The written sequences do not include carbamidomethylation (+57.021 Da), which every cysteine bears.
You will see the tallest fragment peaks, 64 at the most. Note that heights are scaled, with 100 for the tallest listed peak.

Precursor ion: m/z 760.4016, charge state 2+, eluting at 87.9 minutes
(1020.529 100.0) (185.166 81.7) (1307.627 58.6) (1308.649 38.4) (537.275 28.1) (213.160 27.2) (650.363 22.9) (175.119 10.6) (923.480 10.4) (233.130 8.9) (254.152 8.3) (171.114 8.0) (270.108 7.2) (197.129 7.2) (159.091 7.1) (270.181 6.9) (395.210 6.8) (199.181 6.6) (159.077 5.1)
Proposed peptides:
- VIGTEPSWIAAYGR	high, 99%
Modified residues: none; Elemental formula: C70H106N18O20; Calculated mass: 1518.7831 Da; Precursor mass error: +3.7 ppm; Intensity explained: 83%; Protein: Uncharacterized protein (THAPSDRAFT_24880, B8CCK3); Position in protein: 485-498; Neutral mass: 1518.789 Da; Residues the ladder does not order: V1-I2, T4-E5, S7-W8, Y12-G13
Peak labels:
ion	m/z
y1	175.119
y3	395.210
y5	537.275
y6	650.363
y8	923.480
y9	1020.529
y12	1307.627
b2	213.160
b3	270.181
a2	185.166
internal GT	159.077
internal IG	171.114
imm(W)	159.091

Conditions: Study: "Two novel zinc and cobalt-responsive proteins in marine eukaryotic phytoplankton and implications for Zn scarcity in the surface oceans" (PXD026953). Sample conditions: organism: Thalassiosira pseudonana; strain: CCMP1335; material: whole cells; treatment: cobalt added (no zinc); time: log phase; medium: EDTA-buffered trace metal seawater medium. Cleaved with trypsin. MS used: Q Exactive.